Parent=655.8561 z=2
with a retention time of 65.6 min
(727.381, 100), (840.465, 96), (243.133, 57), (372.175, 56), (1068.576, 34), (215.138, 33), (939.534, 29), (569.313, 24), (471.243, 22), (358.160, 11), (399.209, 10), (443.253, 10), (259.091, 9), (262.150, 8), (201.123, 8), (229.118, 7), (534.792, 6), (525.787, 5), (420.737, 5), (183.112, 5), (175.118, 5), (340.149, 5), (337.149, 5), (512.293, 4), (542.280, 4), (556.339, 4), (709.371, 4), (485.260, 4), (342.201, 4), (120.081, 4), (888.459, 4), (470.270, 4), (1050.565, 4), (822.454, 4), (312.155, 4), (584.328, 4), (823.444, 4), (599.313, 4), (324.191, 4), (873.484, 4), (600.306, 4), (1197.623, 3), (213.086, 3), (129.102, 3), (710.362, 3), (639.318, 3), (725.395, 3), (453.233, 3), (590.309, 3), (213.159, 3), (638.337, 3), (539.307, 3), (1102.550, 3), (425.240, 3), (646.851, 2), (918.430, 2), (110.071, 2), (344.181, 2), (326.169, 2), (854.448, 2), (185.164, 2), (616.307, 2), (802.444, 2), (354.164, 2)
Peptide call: LEEVLASGLHSR [very high]
Calculated mass: 1309.6990 Da
Bonds covered: 10 of 11
Measured neutral mass: 1309.698 Da
Residues the ladder does not order: A6-S7
Assigned peaks:
(727.381, 100) (y7), (840.465, 96) (y8), (243.133, 57) (b2), (372.175, 56) (b3), (1068.576, 34) (y10), (215.138, 33) (a2), (939.534, 29) (y9), (569.313, 24) (y5), (471.243, 22) (b4), (358.160, 11) (internal-EEV), (399.209, 10) (y3), (443.253, 10) (none), (259.091, 9) (internal-EE), (262.150, 8) (y2), (201.123, 8) (internal-EV-CO), (229.118, 7) (internal-EV), (534.792, 6) (y10++), (525.787, 5) (y10-H2O++), (420.737, 5) (y8++), (183.112, 5) (none), (175.118, 5) (y1), (340.149, 5) (internal-EEV-H2O), (337.149, 5) (none), (512.293, 4) (y4), (542.280, 4) (none), (556.339, 4) (none), (709.371, 4) (y7-H2O), (485.260, 4) (none), (342.201, 4) (internal-EVL), (120.081, 4) (none), (888.459, 4) (none), (470.270, 4) (y9++), (1050.565, 4) (y10-H2O), (822.454, 4) (y8-H2O), (312.155, 4) (none), (584.328, 4) (b5), (823.444, 4) (y8-NH3), (599.313, 4) (y11++), (324.191, 4) (internal-EVL-H2O), (873.484, 4) (none), (600.306, 4) (none), (1197.623, 3) (y11), (213.086, 3) (none), (129.102, 3) (none), (710.362, 3) (y7-NH3), (639.318, 3) (y6-NH3), (725.395, 3) (none), (453.233, 3) (b4-H2O), (590.309, 3) (y11-H2O++), (213.159, 3) (internal-VL), (638.337, 3) (y6-H2O), (539.307, 3) (none), (1102.550, 3) (none), (425.240, 3) (none), (646.851, 2) (precursor-H2O++), (918.430, 2) (none), (110.071, 2) (imm. H), (344.181, 2) (a3), (326.169, 2) (none), (854.448, 2) (none), (185.164, 2) (internal-VL-CO), (616.307, 2) (none), (802.444, 2) (none), (354.164, 2) (b3-H2O)

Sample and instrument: In terms of species, the sample is from Homo sapiens. Tandem mass spectra were obtained by HCD.